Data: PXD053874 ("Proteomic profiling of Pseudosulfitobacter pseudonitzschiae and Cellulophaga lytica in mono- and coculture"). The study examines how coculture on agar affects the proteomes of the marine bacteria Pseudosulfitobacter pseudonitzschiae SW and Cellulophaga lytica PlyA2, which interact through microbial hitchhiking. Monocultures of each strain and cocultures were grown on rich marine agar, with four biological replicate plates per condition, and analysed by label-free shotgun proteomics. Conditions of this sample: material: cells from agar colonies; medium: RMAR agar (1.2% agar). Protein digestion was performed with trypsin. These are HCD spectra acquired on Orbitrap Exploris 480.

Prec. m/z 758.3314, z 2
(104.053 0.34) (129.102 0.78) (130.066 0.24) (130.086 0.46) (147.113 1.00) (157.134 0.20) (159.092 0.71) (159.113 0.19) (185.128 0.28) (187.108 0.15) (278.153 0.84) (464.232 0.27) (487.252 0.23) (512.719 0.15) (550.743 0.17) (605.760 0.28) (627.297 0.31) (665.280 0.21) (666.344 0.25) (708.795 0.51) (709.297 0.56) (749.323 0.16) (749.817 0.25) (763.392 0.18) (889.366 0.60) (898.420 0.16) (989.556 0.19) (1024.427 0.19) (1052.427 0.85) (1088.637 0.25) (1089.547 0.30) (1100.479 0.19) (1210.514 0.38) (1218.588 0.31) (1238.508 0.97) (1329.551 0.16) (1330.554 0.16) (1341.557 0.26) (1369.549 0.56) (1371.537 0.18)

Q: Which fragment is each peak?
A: 147.113 -> y1, 278.153 -> y2, 464.232 -> y3, 627.297 -> y4, 898.420 -> y6, 1100.479 -> y8, 550.743 -> y8^2, 1329.551 -> y10, 665.280 -> y10^2, 708.795 -> y11^2, 187.108 -> b2, 889.366 -> b8, 1052.427 -> b9, 1238.508 -> b10, 1369.549 -> b11, 129.102 -> y1-18, 130.086 -> y1-17, 159.113 -> a2, 1024.427 -> a9, 1210.514 -> a10, 1341.557 -> a11, 749.323 -> p-18^2, 749.817 -> p-17^2, 104.053 -> M immonium, 159.092 -> W immonium, 709.297 -> y11^2 M+1, 1330.554 -> y10 M+1

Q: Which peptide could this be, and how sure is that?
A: VSNDSDRDYWMK (firm, 99%)

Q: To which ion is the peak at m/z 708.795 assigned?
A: m/z 708.795 is identified as y11^2, representing the last 11 residues (SNDSDRDYWMK), charge 2+.

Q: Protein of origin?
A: ATP-dependent Clp protease proteolytic subunit (clpP, F0RD59, Cellulophaga lytica), residues 196 to 207.